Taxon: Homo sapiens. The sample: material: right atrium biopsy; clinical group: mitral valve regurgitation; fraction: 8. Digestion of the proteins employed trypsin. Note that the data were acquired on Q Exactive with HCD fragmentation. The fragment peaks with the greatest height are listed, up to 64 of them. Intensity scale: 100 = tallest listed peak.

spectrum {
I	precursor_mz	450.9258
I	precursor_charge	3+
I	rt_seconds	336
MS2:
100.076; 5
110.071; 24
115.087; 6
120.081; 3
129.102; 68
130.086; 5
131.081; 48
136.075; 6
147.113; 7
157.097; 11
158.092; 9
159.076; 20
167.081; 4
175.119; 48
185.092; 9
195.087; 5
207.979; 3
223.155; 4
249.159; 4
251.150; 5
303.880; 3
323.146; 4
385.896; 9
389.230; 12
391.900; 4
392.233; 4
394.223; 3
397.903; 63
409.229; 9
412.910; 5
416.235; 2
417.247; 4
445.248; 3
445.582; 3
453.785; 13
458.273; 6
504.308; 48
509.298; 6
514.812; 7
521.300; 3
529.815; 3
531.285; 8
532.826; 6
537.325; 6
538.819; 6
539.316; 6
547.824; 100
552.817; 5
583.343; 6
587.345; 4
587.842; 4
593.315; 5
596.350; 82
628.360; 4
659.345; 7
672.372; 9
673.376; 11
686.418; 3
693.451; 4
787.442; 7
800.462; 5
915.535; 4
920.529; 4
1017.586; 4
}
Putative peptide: NAHLKKQNLER (prob. 99%)
Mods: none; Molecular formula: C57H99N21O17; Calculated monoisotopic mass: 1349.7528 Da; Precursor error: +2.1 ppm; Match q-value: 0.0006; Protein's organism: Homo sapiens; Measured neutral mass: 1349.756 Da
Fragment ions: 175.119 y1; 417.247 y3; 531.285 y4; 659.345 y5; 787.442 y6; 394.223 y6^2; 915.535 y7; 458.273 y7^2; 514.812 y8^2; 583.343 y9^2; 389.230 y9^3; 412.910 y10^3; 323.146 b3; 158.092 a2; 445.248 p-NH3^3; 110.071 immonium H; 445.582 p-NH3^3+i